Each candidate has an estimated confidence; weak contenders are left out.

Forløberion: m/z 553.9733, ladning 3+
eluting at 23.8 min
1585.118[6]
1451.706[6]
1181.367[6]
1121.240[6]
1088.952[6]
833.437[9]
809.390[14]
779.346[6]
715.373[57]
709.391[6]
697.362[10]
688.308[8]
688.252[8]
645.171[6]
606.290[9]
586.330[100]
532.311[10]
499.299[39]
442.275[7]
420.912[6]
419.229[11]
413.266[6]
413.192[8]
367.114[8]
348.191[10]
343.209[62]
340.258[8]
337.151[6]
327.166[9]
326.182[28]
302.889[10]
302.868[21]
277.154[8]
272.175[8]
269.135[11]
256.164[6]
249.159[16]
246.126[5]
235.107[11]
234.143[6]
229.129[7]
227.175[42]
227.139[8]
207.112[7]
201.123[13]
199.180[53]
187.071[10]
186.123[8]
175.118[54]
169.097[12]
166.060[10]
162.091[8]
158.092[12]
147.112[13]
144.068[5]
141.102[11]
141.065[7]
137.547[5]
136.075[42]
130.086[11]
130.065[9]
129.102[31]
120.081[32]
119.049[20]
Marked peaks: y1 +R = 175.118, y3 +PA = 343.209, y4 +V = 442.275, y5 +G = 499.299, y6 +S = 586.330, y7 +E = 715.373, b2 +LL = 227.175, b3 +I = 340.258, y1-NH3 = 158.092, y2-NH3 = 229.129, y3-NH3 = 326.182, y7-H2O = 697.362, a2 = 199.180, int PA-CO = 141.102, int PA = 169.097, int YA-CO = 207.112, int YA = 235.107, int IY-CO = 249.159, int IY = 277.154, int IYA = 348.191, int IYAA = 419.229, Imm-Y = 136.075
Sequences that fit: {"LLIYAASNVESGVPAR": "99%"}
Theoretical neutral mass: 1658.8992 Da; Mass error: -0.7 ppm; Backbone bonds with an ion: 8 of 15; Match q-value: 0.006; Measured neutral mass: 1658.898 Da; Order not shown by the fragments: Y4-V9, P14-A15

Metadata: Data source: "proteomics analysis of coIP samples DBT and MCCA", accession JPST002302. The biological source of the sample is Mus musculus. Recorded for this sample: genotype: wild type; treatment: IgG control pull-down. For digestion, trypsin was used. Mass spectrometer: Q Exactive. Fragmentation method: HCD.